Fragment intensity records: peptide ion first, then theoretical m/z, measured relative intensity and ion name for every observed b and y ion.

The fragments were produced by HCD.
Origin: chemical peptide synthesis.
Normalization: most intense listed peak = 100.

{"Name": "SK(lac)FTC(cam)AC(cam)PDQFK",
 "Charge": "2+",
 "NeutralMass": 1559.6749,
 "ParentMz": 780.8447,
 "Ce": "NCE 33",
 "mass_to_charge": [147.1128,288.1554,294.1812,422.2398,435.2238,536.2715,537.2667,570.2285,634.3195,1139.4496],
 "relInt": [15,100,14,19,35,6,7,2,92,34],
 "label": ["y1+","b2+","y2+","y3+","b3+","b4+","y4+","b9++","y5+","b9+"]}

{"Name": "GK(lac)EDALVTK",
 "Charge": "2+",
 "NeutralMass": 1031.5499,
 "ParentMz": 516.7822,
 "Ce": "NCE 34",
 "mass_to_charge": [147.1128,248.1605,258.1448,347.2289,387.1874,460.3130,488.2715,502.2144,531.3501,573.2515,646.3770,686.3356,775.4196,785.4039],
 "relInt": [17,50,45,27,8,9,8,1,18,3,32,3,100,2],
 "label": ["y1+","y2+","b2+","y3+","b3+","y4+","y8++","b4+","y5+","b5+","y6+","b6+","y7+","b7+"]}

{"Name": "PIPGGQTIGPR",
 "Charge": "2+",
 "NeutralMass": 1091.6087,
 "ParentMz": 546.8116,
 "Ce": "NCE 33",
 "mass_to_charge": [175.1190,211.1441,272.1717,329.1932,441.7432,442.2773,498.2853,543.3250,671.3835,728.4050,785.4265,882.4792,995.5632],
 "relInt": [5,13,1,7,74,3,1,7,2,10,33,100,1],
 "label": ["y1+","b2+","y2+","y3+","y9++","y4+","y10++","y5+","y6+","y7+","y8+","y9+","y10+"]}

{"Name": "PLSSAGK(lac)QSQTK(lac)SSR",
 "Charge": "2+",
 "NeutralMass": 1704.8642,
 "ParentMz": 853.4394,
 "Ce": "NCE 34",
 "mass_to_charge": [175.1190,211.1441,262.1510,298.1761,349.1830,385.2082,456.2453,549.2991,650.3468,778.4053,841.4414,865.4374,993.4960,1193.6121,1250.6335,1321.6707,1408.7026,1495.7347,1608.8187],
 "relInt": [10,42,6,24,28,6,7,13,21,14,8,67,74,29,100,39,40,94,12],
 "label": ["y1+","b2+","y2+","b3+","y3+","b4+","b5+","y4+","y5+","y6+","b8+","y7+","y8+","y9+","y10+","y11+","y12+","y13+","y14+"]}

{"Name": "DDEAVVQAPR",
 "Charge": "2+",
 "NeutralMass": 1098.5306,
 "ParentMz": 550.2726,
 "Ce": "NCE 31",
 "mass_to_charge": [175.1190,231.0612,272.1717,343.2088,360.1038,431.1409,471.2674,492.7591,530.2093,570.3358,629.2777,669.4042,740.4413,757.3363,869.4839],
 "relInt": [100,28,7,13,17,30,28,1,8,58,8,23,15,2,1],
 "label": ["y1+","b2+","y2+","y3+","b3+","b4+","y4+","y9++","b5+","y5+","b6+","y6+","y7+","b7+","y8+"]}

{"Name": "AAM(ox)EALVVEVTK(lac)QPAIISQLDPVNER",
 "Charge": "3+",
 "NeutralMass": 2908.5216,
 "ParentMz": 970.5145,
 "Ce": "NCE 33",
 "mass_to_charge": [175.1190,290.1169,304.1616,418.2045,419.1595,490.1966,529.2673,603.2807,614.3256,702.3491,726.3963,729.3526,801.4175,842.4366,930.4601,970.4952,1029.5286,1057.5272,1130.5762,1148.6089,1170.6113,1283.6954,1354.7325,1419.7495,1451.7853,1579.8439,1779.9600],
 "relInt": [20,2,1,5,9,15,2,20,100,27,3,17,12,12,10,20,6,41,2,5,33,12,5,6,58,5,2],
 "label": ["y1+","b3+","y2+","y3+","b4+","b5+","y9++","b6+","y5+","b7+","y13++","y6+","b8+","y7+","b9+","y8+","b10+","y9+","b11+","b21++","y10+","y11+","y12+","y25++","y13+","y14+","y15+"]}

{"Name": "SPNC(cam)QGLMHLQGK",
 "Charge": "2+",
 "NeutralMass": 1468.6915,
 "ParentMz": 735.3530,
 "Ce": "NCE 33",
 "mass_to_charge": [147.1128,185.0921,204.1343,299.1350,332.1928,442.2446,445.2769,459.1656,582.3358,643.3106,691.8370,713.3763,757.3298,883.4818,888.3702,1011.5404,1171.5710,1266.5718,1285.6140],
 "relInt": [59,28,78,14,53,32,46,24,57,15,44,37,16,100,13,16,45,11,44],
 "label": ["y1+","b2+","y2+","b3+","y3+","y8++","y4+","b4+","y5+","y11++","y12++","y6+","b7+","y8+","b8+","y9+","y10+","b11+","y11+"]}

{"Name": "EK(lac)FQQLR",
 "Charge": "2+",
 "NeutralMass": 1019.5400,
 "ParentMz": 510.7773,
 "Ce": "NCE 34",
 "mass_to_charge": [175.1190,288.2030,330.1660,416.2616,423.7214,544.3202,691.3886,733.3515],
 "relInt": [79,17,14,29,40,38,100,11],
 "label": ["y1+","y2+","b2+","y3+","b6++","y4+","y5+","b5+"]}

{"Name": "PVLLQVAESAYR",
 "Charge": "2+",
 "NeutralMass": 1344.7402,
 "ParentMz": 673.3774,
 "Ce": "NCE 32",
 "mass_to_charge": [175.1190,197.1284,310.2125,338.1823,348.6692,409.2194,423.2966,496.2514,518.7747,551.3552,624.8510,625.2940,650.4236,696.3311,721.4607,795.3995,850.5033,923.4581,937.5353,1008.5724,1036.5422,1149.6262,1248.6947],
 "relInt": [13,100,85,4,1,3,17,14,1,11,1,12,2,41,1,45,1,59,1,1,54,46,8],
 "label": ["y1+","b2+","b3+","y2+","y6++","y3+","b4+","y4+","y9++","b5+","y11++","y5+","b6+","y6+","b7+","y7+","b8+","y8+","b9+","b10+","y9+","y10+","y11+"]}

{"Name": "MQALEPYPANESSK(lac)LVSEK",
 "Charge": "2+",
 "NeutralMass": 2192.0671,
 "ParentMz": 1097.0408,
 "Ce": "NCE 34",
 "mass_to_charge": [147.1128,260.1064,276.1554,331.1435,363.1874,444.2275,462.2558,573.2701,575.3399,680.8514,775.4560,810.9094,862.4880,949.5201,1078.5626,1192.6056,1263.6427,1360.6954,1523.7588,1620.8115,1731.8258],
 "relInt": [10,75,3,100,18,13,8,3,8,19,11,4,8,14,7,11,6,58,5,51,5],
 "label": ["y1+","b2+","y2+","b3+","y3+","b4+","y4+","b5+","y5+","y12++","y6+","y14++","y7+","y8+","y9+","y10+","y11+","y12+","y13+","y14+","b15+"]}

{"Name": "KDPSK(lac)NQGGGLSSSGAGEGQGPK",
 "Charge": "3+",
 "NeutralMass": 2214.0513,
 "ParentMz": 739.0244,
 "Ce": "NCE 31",
 "mass_to_charge": [147.1128,244.1292,244.1656,301.1870,308.1585,314.6687,341.1819,371.6901,372.1878,400.6985,428.2140,429.2456,435.7194,444.2145,464.2302,486.2671,487.7305,492.7409,521.2516,531.2465,577.7936,615.3097,621.3097,628.3301,644.8101,664.8257,672.3311,673.3207,736.8524,737.3500,742.3730,743.3682,772.3710,794.3715,800.3897,870.4316,887.4218,894.4296,927.4531,974.4537,984.4745,986.4537,986.4720,1041.4960,1061.4858,1154.5801,1174.5698,1231.5913,1241.6121,1288.6128,1328.6440,1345.6343,1415.6761,1473.6929,1543.7347],
 "relInt": [11,16,17,30,1,1,5,2,12,2,11,12,9,5,13,48,2,5,24,3,20,23,19,21,2,4,90,27,3,4,11,38,2,1,100,11,67,3,9,64,10,4,4,58,69,24,2,3,7,3,2,4,3,2,1],
 "label": ["y1+","b2+","y2+","y3+","y6++","b5++","b3+","b6++","y8++","y9++","b4+","y4+","b7++","y10++","b8++","y5+","y11++","b9++","b10++","y12++","b11++","y6+","b12++","b5+","y15++","b13++","y7+","y16++","b15++","y17++","b6+","y8+","b16++","y18++","y9+","b7+","y10+","y19++","b8+","y11+","b9+","b21++","y21++","b10+","y12+","b11+","y13+","y14+","b12+","y15+","b13+","y16+","b14+","y17+","b16+"]}

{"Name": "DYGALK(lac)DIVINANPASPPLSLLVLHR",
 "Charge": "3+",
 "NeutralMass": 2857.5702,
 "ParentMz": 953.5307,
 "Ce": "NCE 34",
 "mass_to_charge": [175.1190,279.0975,312.1779,336.1190,407.1561,425.2619,520.2402,524.3303,524.3373,572.8637,616.3797,637.4144,700.4246,720.3563,750.4985,835.3832,837.5305,948.4673,950.6146,954.9887,1047.5356,1047.6674,1144.7201,1160.6198,1231.7521,1302.7892,1345.6998,1399.8420,1513.8849,1698.9650],
 "relInt": [17,19,7,43,29,14,12,19,19,61,3,8,7,7,6,10,15,11,6,22,12,30,100,3,33,10,3,54,12,4],
 "label": ["y1+","b2+","y2+","b3+","b4+","y3+","b5+","y4+","y9++","y10++","y11++","y5+","y13++","b6+","y6+","b7+","y7+","b8+","y8+","b18++","b9+","y9+","y10+","b10+","y11+","y12+","b12+","y13+","y14+","y16+"]}

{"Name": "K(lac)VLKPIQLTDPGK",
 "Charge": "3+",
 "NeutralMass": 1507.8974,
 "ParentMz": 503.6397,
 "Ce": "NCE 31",
 "mass_to_charge": [147.1128,204.1343,300.1918,301.1870,413.2758,436.2478,440.2867,484.7742,496.8288,517.2617,541.3708,547.3526,630.3457,638.4236,751.5076,758.4043,879.5662,968.5411],
 "relInt": [30,9,10,100,7,2,2,20,5,12,2,1,21,1,5,4,13,16],
 "label": ["y1+","y2+","b2+","y3+","b3+","y8++","b7++","y9++","b8++","y5+","b4+","b9++","y6+","b5+","b6+","y7+","b7+","y9+"]}

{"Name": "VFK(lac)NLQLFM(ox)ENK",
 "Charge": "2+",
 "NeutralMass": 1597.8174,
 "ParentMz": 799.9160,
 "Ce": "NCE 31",
 "mass_to_charge": [147.1128,247.1441,261.1557,390.1983,401.7265,447.2602,537.2337,561.3031,576.7896,605.3204,674.3872,676.8476,684.3021,797.3862,802.4457,925.4448,1038.5288,1152.5718,1209.6337,1352.6879,1499.7562],
 "relInt": [56,26,87,16,3,96,100,8,3,19,16,9,82,54,7,54,53,73,5,31,5],
 "label": ["y1+","b2+","y2+","y3+","b6++","b3+","y4+","b4+","y9++","b9++","b5+","y10++","y5+","y6+","b6+","y7+","y8+","y9+","b9+","y10+","y11+"]}